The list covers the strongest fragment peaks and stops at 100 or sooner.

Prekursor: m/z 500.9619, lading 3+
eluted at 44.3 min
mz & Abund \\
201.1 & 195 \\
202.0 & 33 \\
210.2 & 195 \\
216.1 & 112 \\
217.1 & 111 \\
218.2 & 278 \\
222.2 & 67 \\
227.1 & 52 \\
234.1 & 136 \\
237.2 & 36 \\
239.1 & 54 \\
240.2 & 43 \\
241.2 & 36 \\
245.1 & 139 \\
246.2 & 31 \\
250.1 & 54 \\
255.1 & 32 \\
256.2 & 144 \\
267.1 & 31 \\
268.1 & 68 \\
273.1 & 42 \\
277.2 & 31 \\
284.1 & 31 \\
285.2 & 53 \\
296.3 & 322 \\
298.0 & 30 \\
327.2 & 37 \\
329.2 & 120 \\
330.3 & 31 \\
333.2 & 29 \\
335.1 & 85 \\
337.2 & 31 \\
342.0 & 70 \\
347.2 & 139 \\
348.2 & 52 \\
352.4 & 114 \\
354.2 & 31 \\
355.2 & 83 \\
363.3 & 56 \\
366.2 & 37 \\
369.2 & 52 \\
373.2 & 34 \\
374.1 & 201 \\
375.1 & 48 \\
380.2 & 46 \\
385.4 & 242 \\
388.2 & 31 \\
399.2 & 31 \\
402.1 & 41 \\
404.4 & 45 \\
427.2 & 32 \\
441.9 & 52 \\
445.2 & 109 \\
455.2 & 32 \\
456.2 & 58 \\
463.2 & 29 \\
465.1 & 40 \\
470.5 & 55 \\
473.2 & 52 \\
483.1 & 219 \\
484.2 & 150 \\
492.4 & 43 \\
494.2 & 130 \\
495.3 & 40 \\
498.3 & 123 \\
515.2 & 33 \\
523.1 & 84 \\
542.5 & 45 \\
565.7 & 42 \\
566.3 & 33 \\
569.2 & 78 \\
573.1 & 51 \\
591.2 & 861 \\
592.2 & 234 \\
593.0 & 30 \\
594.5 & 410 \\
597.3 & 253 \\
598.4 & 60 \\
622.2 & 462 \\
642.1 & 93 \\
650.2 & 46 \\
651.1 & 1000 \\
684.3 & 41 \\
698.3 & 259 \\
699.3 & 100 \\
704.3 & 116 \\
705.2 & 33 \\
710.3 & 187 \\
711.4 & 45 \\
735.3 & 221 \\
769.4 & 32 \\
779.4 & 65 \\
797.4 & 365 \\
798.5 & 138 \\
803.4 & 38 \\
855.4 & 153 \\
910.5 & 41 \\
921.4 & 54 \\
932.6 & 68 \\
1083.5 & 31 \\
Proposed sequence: SLIGK[+70.0419]EVLPFEAK - 0.90
Mods: butyrylation on K5; Chemical formula: C71H117N15O20; Precursor error: +2.6 ppm; Share of listed intensity explained: 45%; Bond coverage: 8 of 12; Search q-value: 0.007; From protein: Alkyl hydroperoxide reductase C (ahpC, P80239); Location: 2-14; Species: Bacillus subtilis; Measured neutral mass: 1499.864 Da; Residues whose order the peaks leave open: S1-L2, G4-E6, A12-K13
Peak annotations:
| m/z | ion |
|---|---|
| 201.1 | b2 |
| 218.2 | y2 |
| 296.3 | y5^2 |
| 329.2 | y3-H2O |
| 347.2 | y3 |
| 399.2 | b7^2 |
| 494.2 | y4 |
| 495.3 | y4 13C |
| 591.2 | y5 |
| 592.2 | y5 13C |
| 594.5 | y10^2 |
| 651.1 | y11^2 |
| 698.3 | b6 |
| 699.3 | b6 13C |
| 704.3 | y6 |
| 705.2 | y6 13C |
| 779.4 | b7-H2O |
| 797.4 | b7 |
| 798.5 | b7 13C |
| 803.4 | y7 |
| 910.5 | b8 |

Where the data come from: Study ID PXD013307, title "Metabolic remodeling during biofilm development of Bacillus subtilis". Origin (species): Bacillus subtilis subsp. subtilis NCIB 3610 = ATCC 6051 = DSM 10. Recorded for this sample: strain: NCIB 3610; material: pellicle biofilm cells; time: 32 h. Peptides were generated by digestion with trypsin. Ions fragmented via HCD. The fragment scans are low resolution (about ±0.5 m/z).